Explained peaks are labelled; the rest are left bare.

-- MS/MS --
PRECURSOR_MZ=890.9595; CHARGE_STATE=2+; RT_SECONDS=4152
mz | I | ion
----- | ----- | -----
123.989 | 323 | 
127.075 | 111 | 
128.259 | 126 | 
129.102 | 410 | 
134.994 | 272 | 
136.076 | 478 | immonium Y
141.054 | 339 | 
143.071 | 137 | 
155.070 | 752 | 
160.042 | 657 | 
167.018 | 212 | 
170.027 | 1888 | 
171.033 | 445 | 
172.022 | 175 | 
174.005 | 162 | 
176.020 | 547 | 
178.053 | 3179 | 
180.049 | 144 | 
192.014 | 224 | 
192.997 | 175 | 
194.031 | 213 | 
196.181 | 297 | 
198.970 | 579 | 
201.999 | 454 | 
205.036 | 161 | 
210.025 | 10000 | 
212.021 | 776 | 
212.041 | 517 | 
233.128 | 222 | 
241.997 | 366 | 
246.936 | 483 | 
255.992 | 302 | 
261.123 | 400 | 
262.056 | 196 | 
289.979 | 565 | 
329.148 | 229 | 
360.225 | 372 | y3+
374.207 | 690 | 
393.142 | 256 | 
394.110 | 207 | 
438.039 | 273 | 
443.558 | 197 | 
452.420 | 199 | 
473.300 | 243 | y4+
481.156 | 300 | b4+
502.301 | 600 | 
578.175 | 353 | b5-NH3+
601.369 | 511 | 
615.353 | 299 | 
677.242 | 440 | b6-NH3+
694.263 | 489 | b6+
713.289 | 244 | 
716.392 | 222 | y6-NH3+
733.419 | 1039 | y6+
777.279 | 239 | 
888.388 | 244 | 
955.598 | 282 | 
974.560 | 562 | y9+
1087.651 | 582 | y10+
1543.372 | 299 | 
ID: SDYDNVIGALPYLKVN [fairly confident]
Molecular formula: C81H125N19O26; Bond coverage: 6 of 15; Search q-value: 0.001; From protein: Large ribosomal subunit protein bL35c (RPL35, Q8VZ55); Measured neutral mass: 1779.904 Da; Stretches of unproven order: S1-D4, N5-V6, G8-L10, P11-Y12, K14-N16

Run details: The sample was taken from Arabidopsis thaliana. Sample details: strain: Col-0; material: seedlings; time: 2 weeks old. The protein sample was treated with trypsin for digestion. The instrument was Q Exactive, and the fragmentation method was HCD.